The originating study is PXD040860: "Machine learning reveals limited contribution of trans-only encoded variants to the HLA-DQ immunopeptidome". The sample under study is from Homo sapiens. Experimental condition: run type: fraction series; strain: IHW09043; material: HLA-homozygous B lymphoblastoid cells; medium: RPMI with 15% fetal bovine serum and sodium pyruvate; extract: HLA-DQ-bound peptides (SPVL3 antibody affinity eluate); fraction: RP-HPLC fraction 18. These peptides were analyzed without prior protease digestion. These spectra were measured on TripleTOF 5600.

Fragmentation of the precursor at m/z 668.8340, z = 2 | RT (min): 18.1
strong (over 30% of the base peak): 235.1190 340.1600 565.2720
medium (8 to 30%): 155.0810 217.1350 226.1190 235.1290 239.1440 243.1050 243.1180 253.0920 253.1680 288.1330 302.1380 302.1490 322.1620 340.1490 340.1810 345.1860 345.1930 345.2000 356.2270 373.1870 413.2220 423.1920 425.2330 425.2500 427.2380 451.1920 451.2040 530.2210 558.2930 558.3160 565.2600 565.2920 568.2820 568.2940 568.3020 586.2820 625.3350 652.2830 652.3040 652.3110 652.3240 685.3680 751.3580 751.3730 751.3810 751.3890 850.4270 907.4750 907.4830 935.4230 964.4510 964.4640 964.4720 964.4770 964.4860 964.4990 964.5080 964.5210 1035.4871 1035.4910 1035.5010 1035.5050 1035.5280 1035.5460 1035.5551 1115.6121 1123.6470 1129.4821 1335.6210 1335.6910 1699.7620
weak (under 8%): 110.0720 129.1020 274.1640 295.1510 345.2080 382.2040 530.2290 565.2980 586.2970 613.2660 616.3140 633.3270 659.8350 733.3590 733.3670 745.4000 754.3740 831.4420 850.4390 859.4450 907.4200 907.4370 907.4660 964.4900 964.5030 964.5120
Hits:
1) GPFAGGVVSPQPHS - 0.99
Elemental formula: C60H89N17O18
Precursor error: -2.8 ppm
Share of listed intensity explained: 28%
Backbone bonds with an ion: 11 of 13
Protein: Kinase D-interacting substrate of 220 kDa (KIDINS220, Q9ULH0)
Observed mass: 1335.653 Da
Assignments: 243.11 = y2 | 340.16 = y3 | 565.27 = y5 | 652.30 = y6 | 751.37 = y7 | 850.44 = y8 | 907.47 = y9 | 964.49 = y10 | 1035.53 = y11 | 155.08 = b2 | 302.15 = b3 | 373.19 = b4 | 586.30 = b7 | 685.37 = b8 | 616.31 = b13++ | 451.19 = y4-NH3 | 733.36 = y7-H2O | 568.28 = b7-H2O | 345.19 = a4 | 659.84 = precursor-H2O++ | 110.07 = Imm-H